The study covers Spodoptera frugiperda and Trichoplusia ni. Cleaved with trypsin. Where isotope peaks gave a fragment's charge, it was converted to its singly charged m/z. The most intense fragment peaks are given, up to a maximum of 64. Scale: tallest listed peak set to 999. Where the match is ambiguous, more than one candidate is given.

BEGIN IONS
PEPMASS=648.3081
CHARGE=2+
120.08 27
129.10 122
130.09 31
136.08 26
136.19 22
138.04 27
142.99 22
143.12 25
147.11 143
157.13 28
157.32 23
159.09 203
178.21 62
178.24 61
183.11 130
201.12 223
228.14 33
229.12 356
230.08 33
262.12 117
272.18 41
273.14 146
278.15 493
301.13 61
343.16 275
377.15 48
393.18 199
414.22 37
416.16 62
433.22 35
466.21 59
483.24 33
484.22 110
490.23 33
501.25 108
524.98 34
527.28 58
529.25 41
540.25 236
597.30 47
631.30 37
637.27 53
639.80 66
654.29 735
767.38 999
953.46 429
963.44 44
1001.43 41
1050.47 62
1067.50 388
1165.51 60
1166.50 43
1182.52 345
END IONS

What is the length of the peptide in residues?
Length: 10 residues.

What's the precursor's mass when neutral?
Computed: 1294.602 Da. Method: (m/z − 1.00728) × 2.

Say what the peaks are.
[(147.11, "y1"), (278.15, "y2"), (393.18, "y3"), (540.25, "y4"), (654.29, "y5"), (767.38, "y6"), (953.46, "y7"), (1067.50, "y8"), (1182.52, "y9"), (229.12, "b2"), (343.16, "b3"), (529.25, "b4"), (129.10, "y1-H2O"), (130.09, "y1-NH3"), (637.27, "y5-NH3"), (1050.47, "y8-NH3"), (1165.51, "y9-NH3"), (1001.43, "b8-NH3"), (201.12, "a2"), (501.25, "a4"), (639.80, "prec-NH3++"), (228.14, "int. LN"), (230.08, "int. DN"), (262.12, "int. NF"), (273.14, "int. NW-CO"), (301.13, "int. NW"), (377.15, "int. NFD"), (416.16, "int. DNW"), (120.08, "imm F"), (159.09, "imm W")]

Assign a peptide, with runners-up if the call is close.
- LDNWLNFDMK, 99%

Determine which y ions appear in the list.
y1, y2, y3, y4, y5, y6, y7, y8 and y9.

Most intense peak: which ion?
The annotation at m/z 767.38 is y6, which stands for the last 6 residues (LNFDMK), charge 1+.